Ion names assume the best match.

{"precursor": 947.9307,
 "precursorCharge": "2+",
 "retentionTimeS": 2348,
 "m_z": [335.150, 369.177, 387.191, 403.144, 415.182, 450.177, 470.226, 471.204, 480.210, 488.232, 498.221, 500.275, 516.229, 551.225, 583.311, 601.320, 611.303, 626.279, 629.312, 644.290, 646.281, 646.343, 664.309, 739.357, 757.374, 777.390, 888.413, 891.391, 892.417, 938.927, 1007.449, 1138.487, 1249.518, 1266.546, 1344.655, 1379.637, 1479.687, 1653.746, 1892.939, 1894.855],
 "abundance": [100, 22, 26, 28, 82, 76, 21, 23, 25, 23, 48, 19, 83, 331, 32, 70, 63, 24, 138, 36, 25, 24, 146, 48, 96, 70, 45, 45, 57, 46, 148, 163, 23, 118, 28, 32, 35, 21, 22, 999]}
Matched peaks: y2 +C[Carbamidomethyl]R (335.15) | y3 +D (450.18) | y4 +T (551.23) | y5 +I (664.31) | y6 +L (777.39) | y7 +D (892.42) | y8 +D (1007.45) | y9 +M (1138.49) | y10 +Q (1266.55) | y11 +L (1379.64) | y15++ (891.39) | b4 (415.18) | b5 +T (516.23) | b6 +L (629.31) | b7 +Q (757.37) | b8 +M (888.41) | y10-NH3 (1249.52) | b5-H2O (498.22) | b6-H2O (611.30) | b7-H2O (739.36) | a4 (387.19) | a5 (488.23) | a6 (601.32) | p-H2O++ (938.93) | p (1894.86) | EGDT internal (403.14)
Likeliest peptide: LEGDTLQMDDLITDC[Carbamidomethyl]R
ID confidence: 0.99
Modified residues: carbamidomethylation on C15
Calculated monoisotopic mass: 1893.8448 Da
Mass error: +1.1 ppm
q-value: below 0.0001
Taxon: Caulobacter vibrioides

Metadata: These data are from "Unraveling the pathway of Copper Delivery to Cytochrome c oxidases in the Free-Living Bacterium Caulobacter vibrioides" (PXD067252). Sample organism: Caulobacter vibrioides NA1000. Recorded for this sample: strain: NA1000; material: whole cells. The peptides result from digestion with trypsin. Spectra from timsTOF Pro.